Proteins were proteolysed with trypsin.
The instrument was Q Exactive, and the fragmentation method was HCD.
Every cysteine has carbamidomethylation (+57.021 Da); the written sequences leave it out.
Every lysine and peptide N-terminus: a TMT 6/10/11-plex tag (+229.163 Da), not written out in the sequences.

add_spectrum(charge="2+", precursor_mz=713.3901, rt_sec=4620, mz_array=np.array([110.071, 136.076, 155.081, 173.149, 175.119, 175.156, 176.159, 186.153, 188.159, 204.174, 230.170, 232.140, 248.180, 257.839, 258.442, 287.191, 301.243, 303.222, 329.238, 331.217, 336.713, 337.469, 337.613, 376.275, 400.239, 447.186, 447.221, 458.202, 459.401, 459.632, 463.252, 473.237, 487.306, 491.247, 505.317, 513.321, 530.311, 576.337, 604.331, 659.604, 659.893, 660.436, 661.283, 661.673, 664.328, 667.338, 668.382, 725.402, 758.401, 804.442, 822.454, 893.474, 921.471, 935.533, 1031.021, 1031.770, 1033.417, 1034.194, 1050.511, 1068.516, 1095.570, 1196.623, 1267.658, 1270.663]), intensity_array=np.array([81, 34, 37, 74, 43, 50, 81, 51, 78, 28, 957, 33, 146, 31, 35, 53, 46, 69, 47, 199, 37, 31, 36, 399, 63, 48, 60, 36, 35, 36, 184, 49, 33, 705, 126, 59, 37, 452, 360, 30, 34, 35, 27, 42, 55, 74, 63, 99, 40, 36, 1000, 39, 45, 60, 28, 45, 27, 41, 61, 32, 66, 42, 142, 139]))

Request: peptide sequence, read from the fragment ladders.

Taking the precursor at m/z 713.3901 with its charge of 2+, we get a neutral mass of 1424.766 Da.

y series, read from the C-terminus, beginning at water plus a proton (19.018):
y1 376.275: +357.257 = K(+229.16)
y2 505.317: +129.042 = E
y3 668.382: +163.065 = Y
y4 725.402: +57.020 = G
y5 822.454: +97.052 = P
y6 935.533: +113.079 = L/I
y7 1095.570: +160.037 = C(+57.02)
MH+ exceeds the last y ion by 330.20, corresponding to T with the terminal +229.16

Series: b; read from: N-terminus; start: a proton (1.007):
b1 331.217: +330.210 = T with the terminal +229.16
b2 491.247: +160.030 = C(+57.02)
b3 604.331: +113.084 = L/I
b5 758.401: +154.070 = a gap consistent with G + P
b6 921.471: +163.070 = Y
b7 1050.511: +129.040 = E
The whole peptide (MH+ - H2O) lies 357.25 above the last b ion, matching K(+229.16)

Result: TCIPGYEK, 1424.774 Da (calculated). The steps do not tell L from I, so the letters chosen there are not shown by the ladders.

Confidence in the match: 99%
Interpreted peaks: y1 at 376.28; y2 at 505.32; y3 at 668.38; y4 at 725.40; y5 at 822.45; y6 at 935.53; y7 at 1095.57; b1 at 331.22; b2 at 491.25; b3 at 604.33; b5 at 758.40; b6 at 921.47; b7 at 1050.51; y2-H2O at 487.31; y5-H2O at 804.44; b2-H2O at 473.24; a1 at 303.22; a2 at 463.25; a3 at 576.34; a6 at 893.47; int(PG) at 155.08; int(PGYE) at 447.19; Imm-Y at 136.08; whole tag at 230.17